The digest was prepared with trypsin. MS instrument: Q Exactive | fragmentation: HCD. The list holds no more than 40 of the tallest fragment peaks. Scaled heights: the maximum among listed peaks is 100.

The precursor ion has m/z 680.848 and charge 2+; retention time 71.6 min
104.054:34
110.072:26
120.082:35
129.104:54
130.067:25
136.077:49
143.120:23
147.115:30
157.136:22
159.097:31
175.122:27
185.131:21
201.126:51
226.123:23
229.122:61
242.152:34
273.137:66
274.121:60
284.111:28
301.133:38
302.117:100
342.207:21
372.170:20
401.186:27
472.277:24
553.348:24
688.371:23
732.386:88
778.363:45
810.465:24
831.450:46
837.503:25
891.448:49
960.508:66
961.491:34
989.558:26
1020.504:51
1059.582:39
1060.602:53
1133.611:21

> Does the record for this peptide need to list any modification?
Yes, it carries carbamidomethylation on C10.

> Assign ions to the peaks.
y1+	175.122
y6+	732.386
y7+	831.450
y8+	960.508
y9+	1059.582
b2+	302.117
b3+	401.186
b2-H2O+	284.111
a2+	274.121

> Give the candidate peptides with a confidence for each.
DWVEVGLQVC[+57.0215]R - 0.99